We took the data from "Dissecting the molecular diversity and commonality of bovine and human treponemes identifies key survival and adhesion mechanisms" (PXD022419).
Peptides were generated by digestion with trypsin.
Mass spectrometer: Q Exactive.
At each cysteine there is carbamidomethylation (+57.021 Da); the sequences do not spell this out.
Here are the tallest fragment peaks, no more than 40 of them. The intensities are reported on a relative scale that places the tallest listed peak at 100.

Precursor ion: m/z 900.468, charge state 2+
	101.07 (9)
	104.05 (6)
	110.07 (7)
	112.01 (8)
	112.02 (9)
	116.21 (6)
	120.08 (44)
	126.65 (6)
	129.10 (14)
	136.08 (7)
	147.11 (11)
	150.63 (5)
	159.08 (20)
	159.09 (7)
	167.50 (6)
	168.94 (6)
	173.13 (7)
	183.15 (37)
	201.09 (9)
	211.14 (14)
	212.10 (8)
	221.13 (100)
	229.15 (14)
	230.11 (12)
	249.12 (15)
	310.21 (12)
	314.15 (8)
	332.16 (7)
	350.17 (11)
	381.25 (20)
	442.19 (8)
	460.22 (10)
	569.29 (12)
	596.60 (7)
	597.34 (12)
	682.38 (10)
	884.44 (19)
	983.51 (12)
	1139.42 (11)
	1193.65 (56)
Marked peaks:
- 147.11: y(1)
- 569.29: y(5)
- 682.38: y(6)
- 884.44: y(8)
- 983.51: y(9)
- 1193.65: y(11)
- 597.34: y(11)^2
- 249.12: b(2)
- 350.17: b(3)
- 129.10: y(1)-H2O
- 332.16: b(3)-H2O
- 460.22: b(5)-H2O
- 221.13: a(2)
- 159.08: internal TG
- 183.15: internal PI-CO
- 201.09: internal AE
- 211.14: internal PI
- 212.10: internal TGA-H2O
- 230.11: internal TGA
- 310.21: internal PIV
- 381.25: internal PIVA
- 104.05: immonium M
- 120.08: immonium F
Candidates:
1. TFTGAEPIVAMLSFSTK | high, 99%
Formula: C82H130N18O25S
Intensity explained: 78%
Backbone bonds with an ion: 8 of 16
From protein: Phosphate acetyltransferase (pta, S6A3H8)
Residues: 198-214
Precursor neutral mass: 1798.921 Da